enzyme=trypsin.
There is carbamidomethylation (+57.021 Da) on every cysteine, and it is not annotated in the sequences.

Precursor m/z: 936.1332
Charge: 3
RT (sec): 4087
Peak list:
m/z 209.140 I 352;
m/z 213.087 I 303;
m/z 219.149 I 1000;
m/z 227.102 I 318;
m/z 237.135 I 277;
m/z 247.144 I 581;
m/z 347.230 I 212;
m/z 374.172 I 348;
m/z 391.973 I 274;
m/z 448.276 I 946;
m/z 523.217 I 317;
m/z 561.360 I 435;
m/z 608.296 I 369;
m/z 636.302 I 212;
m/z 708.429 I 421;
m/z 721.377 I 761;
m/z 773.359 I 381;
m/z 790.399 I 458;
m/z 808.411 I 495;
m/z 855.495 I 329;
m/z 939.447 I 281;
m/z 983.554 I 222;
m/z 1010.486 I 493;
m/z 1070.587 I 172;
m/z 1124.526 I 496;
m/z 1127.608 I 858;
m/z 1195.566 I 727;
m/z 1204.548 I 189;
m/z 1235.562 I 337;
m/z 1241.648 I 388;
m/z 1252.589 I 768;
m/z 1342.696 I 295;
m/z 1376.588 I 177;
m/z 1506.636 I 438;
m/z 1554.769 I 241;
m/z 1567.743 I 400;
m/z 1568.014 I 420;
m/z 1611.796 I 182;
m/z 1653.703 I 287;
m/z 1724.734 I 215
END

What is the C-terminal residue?
Residue: lysine (K).

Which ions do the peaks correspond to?
a2: 209.14
internal-PD: 213.09
b2: 237.14
y3: 347.23
y4: 448.28
y5: 561.36
b6: 608.30
y6: 708.43
b7: 721.38
b8-H2O: 790.40
b8: 808.41
y7: 855.50
b9: 939.45
y8: 983.55
b10: 1010.49
y9: 1070.59
b11: 1124.53
y10: 1127.61
b12: 1195.57
b13-NH3: 1235.56
y11: 1241.65
b13: 1252.59
y12: 1342.70
y14: 1554.77
y15: 1611.80

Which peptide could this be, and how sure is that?
HVGAGWLSMANAGPDTNGSQFFITTVK [good]
Likely interfering peptide: FVASSFPEFAAFEGDCSALHICSEK/3 at m/z 936.08, with b2 247.14, y4 523.22, y5 636.30, y6 773.36, y10 1204.55, y12 1376.59